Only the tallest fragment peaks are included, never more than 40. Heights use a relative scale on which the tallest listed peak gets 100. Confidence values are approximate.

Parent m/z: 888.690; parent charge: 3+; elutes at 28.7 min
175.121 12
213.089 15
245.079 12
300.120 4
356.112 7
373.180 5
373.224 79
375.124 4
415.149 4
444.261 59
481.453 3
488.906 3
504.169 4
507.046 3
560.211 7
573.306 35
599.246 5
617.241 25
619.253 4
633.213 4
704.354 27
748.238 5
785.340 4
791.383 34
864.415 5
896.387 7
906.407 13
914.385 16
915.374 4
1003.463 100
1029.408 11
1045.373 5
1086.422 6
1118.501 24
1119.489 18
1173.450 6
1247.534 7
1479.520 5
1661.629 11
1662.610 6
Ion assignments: 175.121 [y1+], 373.224 [y3+], 444.261 [y4+], 573.306 [y5+], 704.354 [y6+], 791.383 [y7+], 906.407 [y8+], 1003.463 [y9+], 1118.501 [y10+], 1247.534 [y11+], 617.241 [b4+], 785.340 [b6+], 914.385 [b7+], 1029.408 [b8+], 1086.422 [b9+], 1173.450 [b10+], 300.120 [b4-H2O++], 213.089 [int. DP], 245.079 [int. ED], 415.149 [int. DPDS], 560.211 [int. PDSME]
Candidates:
#1 (+42.01)-C(+57.02)EERPAEDGSDEEDPDSMEAPTR (99%)
Theoretical neutral mass: 2663.0235 Da
Explained intensity: 82%
Protein match: WD repeat-containing protein 55 (WDR55, Q9H6Y2)
Location: 5-27
Precursor neutral mass: 2663.048 Da
Order taken from the database: C1-R4, P5-A6, D11-E12, P21-T22

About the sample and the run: The biological material was derived from Homo sapiens. The method of fragmentation was HCD.